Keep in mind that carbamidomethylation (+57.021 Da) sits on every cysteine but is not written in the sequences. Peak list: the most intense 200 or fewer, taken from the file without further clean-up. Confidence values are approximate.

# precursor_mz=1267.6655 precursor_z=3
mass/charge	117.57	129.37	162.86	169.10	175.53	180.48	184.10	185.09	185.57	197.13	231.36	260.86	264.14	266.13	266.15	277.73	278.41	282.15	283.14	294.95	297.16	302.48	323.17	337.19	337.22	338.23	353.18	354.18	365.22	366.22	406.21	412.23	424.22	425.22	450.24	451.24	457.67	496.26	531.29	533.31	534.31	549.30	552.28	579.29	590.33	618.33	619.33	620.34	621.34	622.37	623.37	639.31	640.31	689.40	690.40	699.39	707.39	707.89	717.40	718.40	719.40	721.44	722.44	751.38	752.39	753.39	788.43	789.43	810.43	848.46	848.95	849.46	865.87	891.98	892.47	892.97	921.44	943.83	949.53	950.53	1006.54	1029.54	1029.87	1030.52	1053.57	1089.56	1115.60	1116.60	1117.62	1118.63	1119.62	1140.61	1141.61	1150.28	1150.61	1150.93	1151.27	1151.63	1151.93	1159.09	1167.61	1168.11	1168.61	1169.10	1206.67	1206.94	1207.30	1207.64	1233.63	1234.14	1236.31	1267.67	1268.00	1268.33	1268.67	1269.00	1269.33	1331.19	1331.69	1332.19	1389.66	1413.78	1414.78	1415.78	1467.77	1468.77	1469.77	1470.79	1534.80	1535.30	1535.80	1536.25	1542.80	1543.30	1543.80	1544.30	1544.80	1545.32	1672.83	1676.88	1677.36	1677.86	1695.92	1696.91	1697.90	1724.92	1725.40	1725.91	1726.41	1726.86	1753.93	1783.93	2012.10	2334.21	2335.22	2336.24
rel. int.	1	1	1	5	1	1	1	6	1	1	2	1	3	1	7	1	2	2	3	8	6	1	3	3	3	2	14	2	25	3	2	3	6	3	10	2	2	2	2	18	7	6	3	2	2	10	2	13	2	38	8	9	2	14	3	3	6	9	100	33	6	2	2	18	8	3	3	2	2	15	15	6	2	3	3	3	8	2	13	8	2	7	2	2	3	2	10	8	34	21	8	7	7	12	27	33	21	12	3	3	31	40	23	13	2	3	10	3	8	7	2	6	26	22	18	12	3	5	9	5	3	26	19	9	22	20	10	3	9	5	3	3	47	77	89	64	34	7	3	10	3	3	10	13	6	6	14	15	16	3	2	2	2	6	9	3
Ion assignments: y3 +HQK = 412.23 | y5 +PL = 622.37 | y6 +V = 721.44 | y8 +PM = 949.53 | y10 +PA = 1117.62 | y13 +PAQ = 1413.78 | y13^2+ = 707.39 | y16 +PGQ = 1695.92 | y16^2+ = 848.46 | y17^2+ +S = 891.98 | y19^2+ +TQ = 1006.54 | y22 +PPQ = 2334.21 | y22^2+ = 1167.61 | y25^2+ +PVM = 1331.19 | y30^2+ = 1542.80 | y34^2+ = 1724.92 | b2 +PS = 185.09 | b3 +P = 282.15 | b4 +A = 353.18 | b5 +P = 450.24 | b7 +PA = 618.33 | b8 +V = 717.40 | b12 = 1053.57 | b13 +S = 1140.61 | b16 +PVM = 1467.77 | y22-NH3^2+ = 1159.09 | b3-H2O = 264.14 | b8-H2O = 699.39 | a7 = 590.33 | a8 = 689.40 | precursor^3+ = 1267.67 | PA internal = 169.10 | VP internal = 197.13 | HQ internal = 266.13 | PAP internal = 266.15 | PGQ internal = 283.14 | QPA internal = 297.16 | PPQ internal = 323.17 | APPA internal = 337.19 | PPAV internal = 365.22 | PPQT internal = 424.22 | PVMP internal = 425.22 | PGQPA internal = 451.24 | PAPMV internal = 496.26 | PAPPAV internal = 533.31 | PPQTQ internal = 552.28 | PGQPAQ internal = 579.29 | PPQTQS internal = 639.31 | b4 isotope = 354.18 | PPAV internal isotope = 366.22 | PAPPAV internal isotope = 534.31 | b7 isotope = 619.33 | y5 isotope = 623.37 | a8 isotope = 690.40 | y13^2+ isotope = 707.89 | b8 isotope = 718.40 | b8 2nd isotope = 719.40 | y6 isotope = 722.44 | y16^2+ isotope = 848.95 | y16^2+ 2nd isotope = 849.46 | y8 isotope = 950.53 | y10 isotope = 1118.63 | b13 isotope = 1141.61 | y22^2+ isotope = 1168.11 | y22^2+ 2nd isotope = 1168.61 | precursor^3+ isotope = 1268.00 | precursor^3+ 2nd isotope = 1268.33 | precursor^3+ 3rd isotope = 1268.67 | y25^2+ isotope = 1331.69 | y25^2+ 2nd isotope = 1332.19 | y13 isotope = 1414.78 | y13 2nd isotope = 1415.78 | b16 isotope = 1468.77 | b16 2nd isotope = 1469.77 | y30^2+ isotope = 1543.30 | y30^2+ 2nd isotope = 1543.80 | y30^2+ 3rd isotope = 1544.30 | y16 isotope = 1696.91 | y34^2+ isotope = 1725.40 | y34^2+ 2nd isotope = 1725.91 | y34^2+ 3rd isotope = 1726.41 | y22 isotope = 2335.22 | y22 2nd isotope = 2336.24
Ranking: {"PSPAPPAVPPAASPVMPPQTQSPGQPAQPAPMVPLHQK": "fairly high"}
Modifications: none | Chemical formula: C171H270N46O48S2 | Monoisotopic mass: 3799.9542 Da | Mass error: +5.4 ppm | Share of listed intensity explained: 74% | Source protein: SWI/SNF-related matrix-associated actin-dependent regulator of chromatin subfamily A member 4 (SMARCA4, P51532) | Location: 311-348 | Order not shown by the fragments: P1-S2, P6-A7, P9-A12, P14-M16, P17-Q19, T20-Q21, P23-Q25, P26-Q28, P29-A30, P31-M32, P34-L35, H36-K38

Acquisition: Sample source (organism): Homo sapiens. Proteolytic enzyme: trypsin. Method used for fragmentation: HCD.